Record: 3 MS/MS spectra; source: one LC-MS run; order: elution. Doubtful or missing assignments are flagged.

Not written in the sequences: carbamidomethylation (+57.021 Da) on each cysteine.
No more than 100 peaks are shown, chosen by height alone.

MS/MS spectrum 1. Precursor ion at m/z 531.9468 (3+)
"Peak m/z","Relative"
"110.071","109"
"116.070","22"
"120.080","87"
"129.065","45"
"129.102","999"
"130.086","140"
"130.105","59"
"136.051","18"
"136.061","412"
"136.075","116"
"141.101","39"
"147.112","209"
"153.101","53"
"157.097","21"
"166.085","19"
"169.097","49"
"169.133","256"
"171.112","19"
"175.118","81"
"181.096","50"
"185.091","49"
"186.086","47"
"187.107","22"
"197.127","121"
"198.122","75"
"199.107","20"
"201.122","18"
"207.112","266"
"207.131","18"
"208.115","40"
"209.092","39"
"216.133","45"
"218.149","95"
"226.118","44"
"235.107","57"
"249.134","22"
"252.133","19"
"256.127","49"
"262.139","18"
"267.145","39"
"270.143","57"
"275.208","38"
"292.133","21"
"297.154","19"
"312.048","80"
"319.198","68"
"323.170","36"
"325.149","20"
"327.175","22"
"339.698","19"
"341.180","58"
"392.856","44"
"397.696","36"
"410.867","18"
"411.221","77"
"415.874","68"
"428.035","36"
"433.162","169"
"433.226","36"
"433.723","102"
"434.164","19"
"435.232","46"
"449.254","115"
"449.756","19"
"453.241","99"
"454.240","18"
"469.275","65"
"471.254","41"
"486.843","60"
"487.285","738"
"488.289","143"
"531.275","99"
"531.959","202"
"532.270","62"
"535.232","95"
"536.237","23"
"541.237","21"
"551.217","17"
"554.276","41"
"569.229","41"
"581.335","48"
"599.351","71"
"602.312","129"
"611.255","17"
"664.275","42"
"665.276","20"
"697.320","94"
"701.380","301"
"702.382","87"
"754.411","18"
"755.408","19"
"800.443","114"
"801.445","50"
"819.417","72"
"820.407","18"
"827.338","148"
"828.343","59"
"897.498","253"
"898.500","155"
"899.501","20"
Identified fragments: y1 +K (147.112); y2 +A (218.149); y3 +T (319.198); y5 +PA (487.285); y6 +D (602.312); y7 +V (701.380); y8 +V (800.443); y9 +P (897.498); y9^2 (449.254); b2 +KS (216.133); b5 +S(ph)SV (569.229); b6 +K (697.320); b7^2 +P (397.696); b10^2 +VVD (554.276); y1-18 (129.102); y1-17 (130.086); y2-17 (201.122); y4-17^2 (187.107); y5-18 (469.275); b2-18 (198.122); b2-17 (199.107); b5-98 (471.254); b5-18 (551.217); b6-98 (599.351); a5 (541.237); int. PAT-18 (252.133); int. PAT (270.143); int. PATA (341.180); int. PVVD (411.221); y1-18 isotope (130.105); y9^2 isotope (449.756); y5 isotope (488.289); y7 isotope (702.382); y8 isotope (801.445); y9 isotope (898.500); y9 2nd isotope (899.501)
First choice: KSS(ph)SVKPVVDPATAK
Conf.: 0.60
Close rivals: KSSS(ph)VKPVVDPATAK, probability 0.35
These differ only in where the modification sits.
Taxon: Rattus norvegicus
Neutral mass: 1592.819 Da

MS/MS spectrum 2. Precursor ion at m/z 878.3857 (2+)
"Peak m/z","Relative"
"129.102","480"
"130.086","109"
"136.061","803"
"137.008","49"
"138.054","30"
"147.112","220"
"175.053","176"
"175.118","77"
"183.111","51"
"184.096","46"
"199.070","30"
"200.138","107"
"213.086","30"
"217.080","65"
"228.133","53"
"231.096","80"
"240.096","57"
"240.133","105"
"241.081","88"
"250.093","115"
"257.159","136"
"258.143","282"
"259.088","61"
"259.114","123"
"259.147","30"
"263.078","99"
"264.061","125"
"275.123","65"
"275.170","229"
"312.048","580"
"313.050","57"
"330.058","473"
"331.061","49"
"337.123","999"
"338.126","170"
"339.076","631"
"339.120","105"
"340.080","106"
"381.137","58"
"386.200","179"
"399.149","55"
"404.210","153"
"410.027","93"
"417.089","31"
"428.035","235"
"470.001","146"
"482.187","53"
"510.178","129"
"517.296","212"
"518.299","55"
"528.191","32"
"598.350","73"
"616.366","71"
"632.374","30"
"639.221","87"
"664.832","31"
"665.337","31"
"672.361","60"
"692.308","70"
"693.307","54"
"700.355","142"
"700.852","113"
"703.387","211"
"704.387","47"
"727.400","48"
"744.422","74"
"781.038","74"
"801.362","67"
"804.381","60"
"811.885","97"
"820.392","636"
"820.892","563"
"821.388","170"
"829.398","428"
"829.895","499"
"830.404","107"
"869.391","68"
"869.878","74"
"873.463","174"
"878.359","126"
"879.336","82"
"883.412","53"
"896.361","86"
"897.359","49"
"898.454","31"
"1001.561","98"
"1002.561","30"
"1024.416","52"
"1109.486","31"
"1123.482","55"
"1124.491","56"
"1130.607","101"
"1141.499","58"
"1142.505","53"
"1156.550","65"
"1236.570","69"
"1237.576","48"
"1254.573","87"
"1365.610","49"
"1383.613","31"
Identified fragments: y1 +K (147.112); y2 +Q (275.170); y3 +E (404.210); y4 +L (517.296); y5 +V (616.366); y6 +Q (744.422); y7 +E (873.463); y8 +K (1001.561); y9 +E (1130.607); b2 +EE (259.088); y1-18 (129.102); y1-17 (130.086); y2-18 (257.159); y2-17 (258.143); y3-18 (386.200); y5-18 (598.350); y6-17 (727.400); y11-98^2 (664.832); y12-98^2 (700.355); b2-18 (241.081); b4-98 (399.149); b5-98 (528.191); b10-98 (1141.499); b11-98 (1254.573); b12-98 (1383.613); b12-98^2 (692.308); a2 (231.096); parent-98^2 (829.398); parent-18^2 (869.391); parent-17^2 (869.878); y2-17 isotope (259.147); y4 isotope (518.299); y11-98^2 isotope (665.337); y12-98^2 isotope (700.852); parent-98^2 isotope (829.895); parent-98^2 2nd isotope (830.404); y8 isotope (1002.561); b10-98 isotope (1142.505)
First choice: EEAS(ph)EEKEQVLEQK
Conf.: 0.99
Modified residues: phosphorylation on S4
Error: -2.5 ppm
Neutral mass: 1754.757 Da

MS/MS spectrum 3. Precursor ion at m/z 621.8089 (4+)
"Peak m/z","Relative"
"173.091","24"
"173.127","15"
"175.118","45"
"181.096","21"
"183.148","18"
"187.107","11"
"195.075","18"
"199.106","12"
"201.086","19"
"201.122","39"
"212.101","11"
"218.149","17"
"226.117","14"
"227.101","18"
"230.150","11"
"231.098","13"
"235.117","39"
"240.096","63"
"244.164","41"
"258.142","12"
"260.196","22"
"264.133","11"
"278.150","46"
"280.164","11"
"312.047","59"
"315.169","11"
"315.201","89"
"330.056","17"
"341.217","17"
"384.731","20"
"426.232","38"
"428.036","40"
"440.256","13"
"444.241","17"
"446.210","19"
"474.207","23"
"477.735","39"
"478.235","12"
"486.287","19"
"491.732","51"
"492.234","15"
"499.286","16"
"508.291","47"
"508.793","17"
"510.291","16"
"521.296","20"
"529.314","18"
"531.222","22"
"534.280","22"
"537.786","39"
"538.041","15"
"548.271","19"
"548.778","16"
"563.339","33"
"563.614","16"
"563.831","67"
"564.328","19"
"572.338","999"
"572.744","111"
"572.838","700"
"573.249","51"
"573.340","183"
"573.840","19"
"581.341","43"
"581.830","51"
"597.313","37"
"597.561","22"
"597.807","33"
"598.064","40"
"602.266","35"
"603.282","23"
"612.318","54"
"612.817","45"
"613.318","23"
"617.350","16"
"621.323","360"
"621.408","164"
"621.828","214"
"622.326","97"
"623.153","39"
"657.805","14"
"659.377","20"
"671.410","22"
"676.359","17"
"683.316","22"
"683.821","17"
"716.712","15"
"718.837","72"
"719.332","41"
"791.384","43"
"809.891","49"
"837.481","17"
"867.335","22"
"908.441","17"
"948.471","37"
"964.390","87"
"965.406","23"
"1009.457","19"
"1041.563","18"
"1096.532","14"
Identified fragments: y2 +AK (218.149); y3 +P (315.201); y4 +E (444.241); y5 +K (572.338); y6 +V (671.410); y7^2 +P (384.731); b2 +(pyro)-QQ (240.096); b4 +PH (474.207); b5 +Q (602.266); b11^2 (683.316); b12^2 +A (718.837); y2-17 (201.122); y4-18 (426.232); y8-98 (837.481); b14-98^2 (809.891); a2 (212.101); a4 (446.210); parent-98^4 (597.313); int. EP-28 (199.106); int. QP (226.117); int. EP (227.101); int. KE-28 (230.150); int. PH (235.117); int. KE (258.142); parent-98^4 isotope (597.561); parent-98^4 2nd isotope (597.807); parent-98^4 3rd isotope (598.064); b11^2 isotope (683.821); b12^2 isotope (719.332)
First choice: (pyro)-QQPHQM(ox)RPSLYALS(ph)PVKEPAK
Conf.: 0.99
Modified residues: cyclisation to pyroglutamate on the N-terminus, oxidation on M6 and phosphorylation on S14
Error: +1.3 ppm
Taxon: Rattus norvegicus
Neutral mass: 2483.206 Da

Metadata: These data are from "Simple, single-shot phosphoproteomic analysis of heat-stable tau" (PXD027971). Organisms in this study: Macaca mulatta and Rattus norvegicus. The protease used was trypsin. The measurements were made on Q Exactive.